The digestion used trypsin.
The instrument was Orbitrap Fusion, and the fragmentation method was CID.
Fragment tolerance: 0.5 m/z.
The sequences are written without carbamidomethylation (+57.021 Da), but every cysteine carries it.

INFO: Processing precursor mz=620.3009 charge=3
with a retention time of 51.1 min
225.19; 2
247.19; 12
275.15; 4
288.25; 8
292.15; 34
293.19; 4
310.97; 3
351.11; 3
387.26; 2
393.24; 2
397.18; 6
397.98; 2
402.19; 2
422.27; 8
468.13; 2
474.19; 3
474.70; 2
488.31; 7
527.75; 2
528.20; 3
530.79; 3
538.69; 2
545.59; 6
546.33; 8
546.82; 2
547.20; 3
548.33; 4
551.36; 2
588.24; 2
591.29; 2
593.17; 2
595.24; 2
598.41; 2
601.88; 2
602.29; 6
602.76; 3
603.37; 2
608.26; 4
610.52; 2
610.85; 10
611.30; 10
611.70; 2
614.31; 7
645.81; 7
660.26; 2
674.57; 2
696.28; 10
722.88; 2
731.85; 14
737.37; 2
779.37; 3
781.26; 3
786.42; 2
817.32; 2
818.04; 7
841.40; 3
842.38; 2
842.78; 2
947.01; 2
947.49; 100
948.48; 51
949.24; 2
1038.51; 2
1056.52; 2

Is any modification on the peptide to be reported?
Yes, it carries cyclisation to pyroglutamate on the N-terminus.

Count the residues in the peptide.
16 amino acid residues.

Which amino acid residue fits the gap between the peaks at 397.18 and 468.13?
Gap: 70.95 | Match: alanine (A) | Residue mass: 71.04

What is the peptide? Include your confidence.
(pyro)-QIGDATTEKEEKEELR - confident, 99%

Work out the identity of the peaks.
| m/z | ion |
|---|---|
| 288.25 | y2 |
| 546.33 | y4 |
| 530.79 | y8++ |
| 595.24 | y9++ |
| 645.81 | y10++ |
| 696.28 | y11++ |
| 731.85 | y12++ |
| 818.04 | y14++ |
| 397.18 | b4 |
| 468.13 | b5 |
| 1056.52 | b10 |
| 551.36 | b6-H2O |

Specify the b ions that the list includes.
b4, b5 and b10.

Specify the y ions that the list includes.
y2, y4, y8, y9, y10, y11, y12 and y14.

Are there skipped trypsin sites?
The peptide has 2, after K9 and K12.

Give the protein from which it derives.
Uncharacterized protein (AB1Y20_014378, A0AB34IGV5), residues 39 to 54.